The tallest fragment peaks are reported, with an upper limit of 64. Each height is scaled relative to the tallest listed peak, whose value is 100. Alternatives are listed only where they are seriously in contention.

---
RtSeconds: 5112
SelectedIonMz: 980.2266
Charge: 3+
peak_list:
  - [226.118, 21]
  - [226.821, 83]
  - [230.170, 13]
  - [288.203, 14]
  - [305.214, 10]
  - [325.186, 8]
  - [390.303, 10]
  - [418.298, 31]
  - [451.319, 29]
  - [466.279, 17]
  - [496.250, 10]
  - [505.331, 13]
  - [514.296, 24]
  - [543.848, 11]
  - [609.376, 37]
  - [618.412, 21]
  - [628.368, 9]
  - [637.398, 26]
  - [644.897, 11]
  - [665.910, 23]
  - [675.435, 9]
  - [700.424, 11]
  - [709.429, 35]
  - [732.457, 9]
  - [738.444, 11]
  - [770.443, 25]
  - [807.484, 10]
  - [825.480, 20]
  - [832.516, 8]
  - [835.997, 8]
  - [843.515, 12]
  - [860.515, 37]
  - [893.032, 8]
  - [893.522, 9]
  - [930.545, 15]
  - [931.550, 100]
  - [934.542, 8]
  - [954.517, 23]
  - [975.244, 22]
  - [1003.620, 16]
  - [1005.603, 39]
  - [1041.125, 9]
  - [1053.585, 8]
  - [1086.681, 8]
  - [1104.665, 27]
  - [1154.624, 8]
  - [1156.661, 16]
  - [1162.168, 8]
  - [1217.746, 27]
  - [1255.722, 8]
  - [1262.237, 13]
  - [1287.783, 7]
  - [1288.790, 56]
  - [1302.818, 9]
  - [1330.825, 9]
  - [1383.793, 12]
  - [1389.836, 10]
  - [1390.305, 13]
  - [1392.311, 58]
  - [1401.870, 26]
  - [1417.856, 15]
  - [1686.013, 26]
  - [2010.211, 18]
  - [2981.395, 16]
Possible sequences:
1. [+304.2071]-RVVVTGLGMLSPVGNTVESTWK[+304.2071]	confident, 99%
Intensity explained: 28%; Bonds covered: 13 of 21; Stretches of unproven order: R1-G8, P12-V13
What each peak is:
305.214 intact tag
451.319 y1
543.848 b8++
609.376 b9++
637.398 y2
665.910 b10++
700.424 b11-H2O++
709.429 b11++
738.444 y3
807.484 b13++
825.480 y4
835.997 b14++
893.032 b15++
934.542 b16-H2O++
954.517 y5
1053.585 y6
1086.681 b8
1154.624 y7
1217.746 b9
1302.818 a10
1330.825 b10
1417.856 b11
Probably co-isolated: [+304.2071]-ISIGGQAPQVGNLIALTGK[+304.2071]PELR, 3+, precursor 980.92. Ions: y2 288.203, b2 505.331, y4 514.296, b3 618.412, b4 675.435, b5 732.457, b6 860.515, b7 931.550, y6 1003.620, y7 1104.665, b9 1156.661, b10 1255.722, y9 1288.790, y10 1401.870, y13 1686.013

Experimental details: Peptides were generated by digestion with trypsin. For these measurements the instrument was Orbitrap Fusion Lumos.